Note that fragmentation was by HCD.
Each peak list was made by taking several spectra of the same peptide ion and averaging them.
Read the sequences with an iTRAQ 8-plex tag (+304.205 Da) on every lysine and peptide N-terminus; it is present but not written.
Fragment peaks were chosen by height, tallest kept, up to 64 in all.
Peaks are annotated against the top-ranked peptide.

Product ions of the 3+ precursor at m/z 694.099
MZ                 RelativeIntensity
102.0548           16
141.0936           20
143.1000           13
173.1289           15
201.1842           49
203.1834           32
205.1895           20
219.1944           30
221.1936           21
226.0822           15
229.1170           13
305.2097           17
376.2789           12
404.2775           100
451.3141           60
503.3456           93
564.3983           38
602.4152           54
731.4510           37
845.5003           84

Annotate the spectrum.
451.3141 [y1], 564.3983 [y2], 404.2775 [b1], 503.3456 [b2], 602.4152 [b3], 731.4510 [b4], 845.5003 [b5], 376.2789 [a1], 229.1170 [internal VE], 102.0548 [E immonium], 305.2097 [cleaved tag]

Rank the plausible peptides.
- VVVENISSALSILK (0.99)

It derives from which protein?
Protein TIC110, chloroplastic (TIC110, Q8LPR9), residues 349 to 362.

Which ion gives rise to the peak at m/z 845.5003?
The ion b5 gives the peak at m/z 845.5003; it corresponds to the first 5 residues (VVVEN), charge 1+.

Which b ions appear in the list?
b1, b2, b3, b4 and b5.